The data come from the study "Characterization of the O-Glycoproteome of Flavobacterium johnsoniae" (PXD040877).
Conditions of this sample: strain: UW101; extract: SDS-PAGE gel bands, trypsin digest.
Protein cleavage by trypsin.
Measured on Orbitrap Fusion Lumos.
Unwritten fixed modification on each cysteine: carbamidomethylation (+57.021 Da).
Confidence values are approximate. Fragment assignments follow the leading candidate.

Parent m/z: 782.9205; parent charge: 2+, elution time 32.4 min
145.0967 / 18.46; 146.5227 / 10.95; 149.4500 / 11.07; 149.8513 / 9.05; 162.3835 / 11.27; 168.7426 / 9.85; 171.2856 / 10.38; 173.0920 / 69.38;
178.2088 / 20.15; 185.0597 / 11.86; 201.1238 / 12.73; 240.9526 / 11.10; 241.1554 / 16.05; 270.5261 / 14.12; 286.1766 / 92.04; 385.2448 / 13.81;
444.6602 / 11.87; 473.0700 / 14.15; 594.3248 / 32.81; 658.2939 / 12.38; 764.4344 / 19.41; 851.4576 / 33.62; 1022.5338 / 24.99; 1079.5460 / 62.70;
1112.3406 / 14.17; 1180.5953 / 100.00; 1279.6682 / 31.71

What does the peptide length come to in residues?
Its length is 17 residues.

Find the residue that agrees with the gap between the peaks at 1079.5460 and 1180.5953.
The step is 101.0493; threonine (T) has residue mass 101.0477 and matches it.

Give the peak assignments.
594.3248: y6
764.4344: y8 +GL
851.4576: y9 +S
1022.5338: y11 +GN
1079.5460: y12 +G
1180.5953: y13 +T
1279.6682: y14 +V
173.0920: b2 +TA
286.1766: b3 +I
385.2448: b4 +V
201.1238: y2-NH3
145.0967: a2

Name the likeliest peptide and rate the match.
1. TAIVTGGNSGLGFATAK (confidence 99%)

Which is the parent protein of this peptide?
Short-chain dehydrogenase/reductase SDR (Fjoh_1994, A5FIE3), residues 5 to 21.

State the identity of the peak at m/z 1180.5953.
Ion y13 is the peak at m/z 1180.5953: the last 13 residues (TGGNSGLGFATAK), charge 1+.

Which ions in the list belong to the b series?
b2, b3 and b4.